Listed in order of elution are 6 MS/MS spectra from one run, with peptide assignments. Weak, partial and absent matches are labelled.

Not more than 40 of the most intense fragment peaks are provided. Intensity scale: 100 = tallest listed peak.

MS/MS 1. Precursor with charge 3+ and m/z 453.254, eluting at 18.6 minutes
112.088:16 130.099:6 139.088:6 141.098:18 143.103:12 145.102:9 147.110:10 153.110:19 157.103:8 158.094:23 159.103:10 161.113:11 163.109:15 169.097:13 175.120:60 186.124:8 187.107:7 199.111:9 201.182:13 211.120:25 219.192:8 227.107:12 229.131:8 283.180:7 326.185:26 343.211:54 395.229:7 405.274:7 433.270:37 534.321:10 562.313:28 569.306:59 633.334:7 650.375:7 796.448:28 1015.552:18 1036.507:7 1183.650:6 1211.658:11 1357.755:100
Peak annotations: 112.09 [imm R-NH3]; 158.09 [y(1)-NH3]; 169.10 [internal PA]; 175.12 [y(1)]; 229.13 [y(2)-NH3]; 326.19 [y(3)-NH3]; 343.21 [y(3)]; 395.23 [b(4)++]; 405.27 [a(1)]; 433.27 [b(1)]; 534.32 [a(2)]; 562.31 [b(2)]; 569.31 [y(5)]; 796.45 [y(7)]; 1015.55 [b(6)]; 1183.65 [b(8)]; 1357.76 [parent]
Likeliest peptide: [+304.2054]-QEARPEPAR
Confidence: confident, 98%
Explained intensity: 67% | Bonds covered: 5 of 8 | Observed mass: 1356.740 Da | Order not fixed by the main ion series: A3-R4, P5-E6, P7-A8

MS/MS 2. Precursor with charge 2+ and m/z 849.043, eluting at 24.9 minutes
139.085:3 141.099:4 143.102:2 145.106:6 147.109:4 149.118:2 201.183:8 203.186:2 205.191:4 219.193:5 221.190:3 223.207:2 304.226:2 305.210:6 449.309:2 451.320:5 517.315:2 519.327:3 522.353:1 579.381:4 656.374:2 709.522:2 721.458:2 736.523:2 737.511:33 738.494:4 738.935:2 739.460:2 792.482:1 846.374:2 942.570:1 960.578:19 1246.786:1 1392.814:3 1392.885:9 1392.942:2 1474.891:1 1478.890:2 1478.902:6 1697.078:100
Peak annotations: 305.21 [whole tag]; 451.32 [y(1)]; 522.35 [y(2)]; 579.38 [y(3)]; 709.52 [a(1)]; 721.46 [y(5)]; 737.51 [b(1)]; 792.48 [y(6)]; 960.58 [y(8)]; 1246.79 [b(8)]; 1697.08 [parent]
Likeliest peptide: [+304.2054]-K[+304.2054]PAAAAGAK[+304.2054]
Confidence: confident, 99%
Explained intensity: 66% | Bonds covered: 6 of 8 | Observed mass: 1696.071 Da | Order not fixed by the main ion series: P2-A3

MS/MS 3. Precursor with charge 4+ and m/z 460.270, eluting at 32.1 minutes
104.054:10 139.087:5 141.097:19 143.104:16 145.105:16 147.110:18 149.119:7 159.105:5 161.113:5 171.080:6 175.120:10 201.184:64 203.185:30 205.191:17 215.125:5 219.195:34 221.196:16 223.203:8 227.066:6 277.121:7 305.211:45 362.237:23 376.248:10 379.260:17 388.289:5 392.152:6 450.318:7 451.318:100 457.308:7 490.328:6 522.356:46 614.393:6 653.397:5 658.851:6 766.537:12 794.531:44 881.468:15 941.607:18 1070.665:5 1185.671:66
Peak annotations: 104.05 [imm M]; 305.21 [whole tag]; 362.24 [b(1)]; 451.32 [y(1)]; 522.36 [y(2)]; 653.40 [y(3)]; 658.85 [b(6)++]; 766.54 [a(2)]; 794.53 [b(2)]; 941.61 [b(3)]; 1070.67 [b(4)]; 1185.67 [b(5)]
Likeliest peptide: [+304.2054]-GK[+304.2054]FEDMAK[+304.2054]
Confidence: confident, 99%
Explained intensity: 51% | Bonds covered: 7 of 7 | Observed mass: 1837.051 Da | Order not fixed by the main ion series: none

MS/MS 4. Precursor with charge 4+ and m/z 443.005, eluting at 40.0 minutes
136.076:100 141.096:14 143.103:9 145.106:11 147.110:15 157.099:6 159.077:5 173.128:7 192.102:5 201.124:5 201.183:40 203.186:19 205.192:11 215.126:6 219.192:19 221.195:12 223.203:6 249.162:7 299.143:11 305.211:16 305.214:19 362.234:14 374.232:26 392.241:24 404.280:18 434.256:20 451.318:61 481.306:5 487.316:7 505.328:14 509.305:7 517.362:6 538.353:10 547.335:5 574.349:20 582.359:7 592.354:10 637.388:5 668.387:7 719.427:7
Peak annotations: 136.08 [imm Y]; 305.21 [whole tag]; 392.24 [b(1)]; 451.32 [y(1)]; 487.32 [b(2)-H2O]; 505.33 [b(2)]; 574.35 [b(3)-H2O]; 592.35 [b(3)]; 637.39 [y(3)]
Likeliest peptide: [+304.2054]-SISLYYTGEK[+304.2054]
Confidence: likely, 75%
Next best: [+304.2054]-SIYYITGESK[+304.2054] (unlikely, 20%)
Observed mass: 1767.991 Da

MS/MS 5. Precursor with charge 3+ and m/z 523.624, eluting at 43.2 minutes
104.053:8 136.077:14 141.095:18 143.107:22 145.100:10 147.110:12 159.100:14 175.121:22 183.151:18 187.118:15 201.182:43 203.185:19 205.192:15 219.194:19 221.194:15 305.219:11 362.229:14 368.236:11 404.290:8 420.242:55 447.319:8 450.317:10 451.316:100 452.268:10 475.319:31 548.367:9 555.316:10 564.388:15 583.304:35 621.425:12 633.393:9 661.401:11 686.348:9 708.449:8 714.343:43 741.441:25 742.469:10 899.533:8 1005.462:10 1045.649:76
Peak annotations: 104.05 [imm M]; 136.08 [imm Y]; 420.24 [b(1)]; 451.32 [y(1)]; 555.32 [a(2)]; 583.30 [b(2)]; 621.43 [y(3)]; 686.35 [a(3)]; 708.45 [y(4)]; 714.34 [b(3)]; 1005.46 [b(6)]
Likeliest peptide: [+304.2054]-DYMFSGLK[+304.2054]
Confidence: confident, 99%
Explained intensity: 38% | Bonds covered: 7 of 7 | Observed mass: 1567.850 Da | Order not fixed by the main ion series: none

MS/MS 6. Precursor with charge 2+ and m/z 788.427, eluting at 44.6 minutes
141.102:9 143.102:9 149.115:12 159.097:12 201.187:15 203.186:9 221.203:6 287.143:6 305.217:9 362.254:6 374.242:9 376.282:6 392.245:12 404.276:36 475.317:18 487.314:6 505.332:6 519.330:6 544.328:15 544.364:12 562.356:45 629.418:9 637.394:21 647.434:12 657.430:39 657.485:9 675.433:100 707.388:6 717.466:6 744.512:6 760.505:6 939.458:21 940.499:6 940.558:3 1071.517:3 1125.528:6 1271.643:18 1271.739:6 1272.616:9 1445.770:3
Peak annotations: 392.25 [b(1)]; 487.31 [b(2)-H2O]; 505.33 [b(2)]; 637.39 [y(2)]; 939.46 [b(6)]; 940.50 [y(5)]; 1071.52 [y(6)]; 1125.53 [b(7)]
Likeliest peptide: [+304.2054]-SLMGMDWK[+304.2054]
Confidence: probable, 90%
Explained intensity: 15% | Bonds covered: 5 of 7 | Observed mass: 1574.839 Da | Order not fixed by the main ion series: G4-D6

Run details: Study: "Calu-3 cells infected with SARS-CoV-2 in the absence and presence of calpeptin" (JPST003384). The origin of the sample is Homo sapiens. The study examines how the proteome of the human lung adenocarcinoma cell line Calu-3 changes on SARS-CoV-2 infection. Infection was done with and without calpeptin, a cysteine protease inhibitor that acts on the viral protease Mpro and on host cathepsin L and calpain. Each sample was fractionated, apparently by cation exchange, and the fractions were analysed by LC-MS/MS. The peptides result from digestion with trypsin. Data were collected on TripleTOF 5600.